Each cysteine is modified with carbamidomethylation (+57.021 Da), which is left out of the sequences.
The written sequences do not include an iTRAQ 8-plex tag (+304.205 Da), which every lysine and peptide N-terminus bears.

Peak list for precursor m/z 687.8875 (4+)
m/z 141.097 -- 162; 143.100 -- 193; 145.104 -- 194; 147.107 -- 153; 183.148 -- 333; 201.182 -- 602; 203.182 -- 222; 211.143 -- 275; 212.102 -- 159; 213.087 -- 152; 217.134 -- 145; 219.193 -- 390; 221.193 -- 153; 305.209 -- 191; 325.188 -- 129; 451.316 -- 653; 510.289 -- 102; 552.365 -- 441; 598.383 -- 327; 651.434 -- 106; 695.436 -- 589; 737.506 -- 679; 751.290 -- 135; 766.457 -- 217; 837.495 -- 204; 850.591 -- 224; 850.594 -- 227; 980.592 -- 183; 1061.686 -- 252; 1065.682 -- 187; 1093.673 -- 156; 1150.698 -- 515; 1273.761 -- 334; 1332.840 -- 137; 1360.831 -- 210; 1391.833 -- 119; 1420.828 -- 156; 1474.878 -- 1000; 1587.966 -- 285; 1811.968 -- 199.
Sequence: KIPNPDFFEDLEPFK - near certain
Mods: only the fixed ones | Elemental formula: C109[13C]21H198N27[15N]3O34 | Monoisotopic mass: 2747.5302 Da | Precursor mass error: -3.4 ppm | Share of listed intensity explained: 35% | Bonds covered: 9 of 14 | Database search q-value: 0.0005 | Source protein: Calnexin (Canx, P35564) | Taxon: Mus musculus | Order not fixed by the main ion series: P3-N4, P5-D6, F8-D10, L11-E12
Fragment annotation:
  305.21 whole tag
  325.19 internal IPN
  451.32 y1
  598.38 y2
  695.44 y3
  737.51 b1
  751.29 internal PDFFED
  850.59 b2
  1061.69 b4
  1273.76 b6
  1420.83 b7
  1811.97 b10

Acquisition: Sample from Mus musculus. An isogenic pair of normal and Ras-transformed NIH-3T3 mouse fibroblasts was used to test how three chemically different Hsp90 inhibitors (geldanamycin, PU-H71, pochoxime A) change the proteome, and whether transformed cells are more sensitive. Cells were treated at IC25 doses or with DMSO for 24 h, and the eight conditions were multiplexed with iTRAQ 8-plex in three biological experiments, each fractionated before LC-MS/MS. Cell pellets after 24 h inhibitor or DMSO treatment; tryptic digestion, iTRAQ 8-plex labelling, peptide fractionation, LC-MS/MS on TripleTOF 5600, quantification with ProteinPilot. Conditions of this sample: material: cultured fibroblast cells; time: 24 h treatment; medium: DMEM with 10% fetal bovine serum; mixed in run: normal NIH-3T3 and Ras-transformed NIH-3T3 cells treated with vehicle (DMSO), geldanamycin, PU-H71 or pochoxime A. Proteins were proteolysed with trypsin. Measurements were performed with TripleTOF 5600 as the instrument.